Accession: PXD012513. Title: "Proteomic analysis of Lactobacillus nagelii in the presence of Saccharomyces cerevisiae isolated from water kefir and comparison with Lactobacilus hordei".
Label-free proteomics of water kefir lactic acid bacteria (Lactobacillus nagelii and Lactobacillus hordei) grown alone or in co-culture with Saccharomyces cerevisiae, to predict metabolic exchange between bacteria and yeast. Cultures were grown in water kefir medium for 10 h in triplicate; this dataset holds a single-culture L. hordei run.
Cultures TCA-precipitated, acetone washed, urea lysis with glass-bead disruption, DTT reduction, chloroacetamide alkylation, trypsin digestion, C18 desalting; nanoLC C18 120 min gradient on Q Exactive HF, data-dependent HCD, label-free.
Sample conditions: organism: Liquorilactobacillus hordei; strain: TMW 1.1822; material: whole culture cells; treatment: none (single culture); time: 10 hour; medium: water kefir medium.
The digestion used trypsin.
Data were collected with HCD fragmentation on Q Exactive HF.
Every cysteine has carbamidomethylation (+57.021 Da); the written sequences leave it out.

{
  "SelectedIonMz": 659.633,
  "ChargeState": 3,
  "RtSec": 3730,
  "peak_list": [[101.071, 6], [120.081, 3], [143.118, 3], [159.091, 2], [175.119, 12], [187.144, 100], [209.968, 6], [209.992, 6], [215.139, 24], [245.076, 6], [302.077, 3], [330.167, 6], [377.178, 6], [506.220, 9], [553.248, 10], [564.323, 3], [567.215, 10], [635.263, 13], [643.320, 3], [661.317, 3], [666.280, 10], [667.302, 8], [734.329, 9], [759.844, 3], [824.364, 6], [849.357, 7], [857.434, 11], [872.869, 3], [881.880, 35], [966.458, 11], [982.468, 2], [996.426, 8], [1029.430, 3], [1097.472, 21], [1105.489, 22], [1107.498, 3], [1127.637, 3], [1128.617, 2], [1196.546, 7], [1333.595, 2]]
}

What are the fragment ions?
175.119: y(1) +R; 377.178: y(3) +SD; 506.220: y(4) +E; 635.263: y(5) +E; 734.329: y(6) +V; 849.357: y(7) +D; 996.426: y(8) +F; 1097.472: y(9) +T; 1196.546: y(10) +V; 1333.595: y(11) +H; 667.302: y(11)^2+; 759.844: y(13)^2+ +GQ; 824.364: y(14)^2+ +E; 881.880: y(15)^2+ +D; 215.139: b(2) +TL; 330.167: b(3) +D; 872.869: y(15)-18^2+; 187.144: a(2); 245.076: int DE; 101.071: imm Q; 120.081: imm F

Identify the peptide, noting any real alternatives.
#1 TLDEGQHVTFDVEESDR | 99%

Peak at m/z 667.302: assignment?
Ion y(11)^2+ is the peak at m/z 667.302: the last 11 residues (HVTFDVEESDR), charge 2+.

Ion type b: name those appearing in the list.
b2 and b3.